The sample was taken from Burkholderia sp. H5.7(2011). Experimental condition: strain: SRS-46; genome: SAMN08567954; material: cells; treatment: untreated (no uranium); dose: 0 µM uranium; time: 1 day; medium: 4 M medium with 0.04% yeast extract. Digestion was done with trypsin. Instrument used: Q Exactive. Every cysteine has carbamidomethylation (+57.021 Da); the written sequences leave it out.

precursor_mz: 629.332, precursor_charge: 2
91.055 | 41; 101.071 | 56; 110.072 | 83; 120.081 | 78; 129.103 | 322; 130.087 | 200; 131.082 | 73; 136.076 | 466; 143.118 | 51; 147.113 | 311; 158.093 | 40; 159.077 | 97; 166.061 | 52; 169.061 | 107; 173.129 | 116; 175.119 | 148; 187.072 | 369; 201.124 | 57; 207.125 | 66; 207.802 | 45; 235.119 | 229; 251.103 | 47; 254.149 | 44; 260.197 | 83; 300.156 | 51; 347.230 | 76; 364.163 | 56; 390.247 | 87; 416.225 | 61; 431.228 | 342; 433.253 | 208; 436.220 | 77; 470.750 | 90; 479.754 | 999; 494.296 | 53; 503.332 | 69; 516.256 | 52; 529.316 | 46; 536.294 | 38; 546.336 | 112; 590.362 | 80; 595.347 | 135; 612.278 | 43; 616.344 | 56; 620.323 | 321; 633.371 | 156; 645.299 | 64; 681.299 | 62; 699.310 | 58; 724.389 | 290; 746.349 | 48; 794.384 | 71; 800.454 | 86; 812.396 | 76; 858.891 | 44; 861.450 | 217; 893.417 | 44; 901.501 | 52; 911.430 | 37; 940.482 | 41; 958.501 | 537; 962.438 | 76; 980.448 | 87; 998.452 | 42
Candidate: EGLPHETFSLK
Probability: 99%
Formula: C57H88N14O18
Theoretical neutral mass: 1256.6401 Da
Intensity explained: 70%
Cleavages seen: 9 of 10
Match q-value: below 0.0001
Protein match: Type VI secretion system tube protein Hcp (hcp, A0A106IEA9)
Position in protein: 121-131
Ion assignments: imm. H at 110.072, imm. F at 120.081, y1-H2O+ at 129.103, y1-NH3+ at 130.087, y1+ at 147.113, a2+ at 159.077, b2-H2O+ at 169.061, SL-CO internal at 173.129, b2+ at 187.072, SL internal at 201.124, PH-CO internal at 207.125, PH internal at 235.119, y2+ at 260.197, b3+ at 300.156, y3+ at 347.230, PHE internal at 364.163, y7++ at 431.228, y8-H2O++ at 470.750, y8++ at 479.754, y4+ at 494.296, b5-H2O+ at 516.256, y9++ at 536.294, y5+ at 595.347, PHETF internal at 612.278, precursor-H2O++ at 620.323, b6-H2O+ at 645.299, PHETFS internal at 699.310, y6+ at 724.389, b7-H2O+ at 746.349, y7+ at 861.450, b8-H2O+ at 893.417, b8+ at 911.430, y8-H2O+ at 940.482, y8+ at 958.501, b9-H2O+ at 980.448, b9+ at 998.452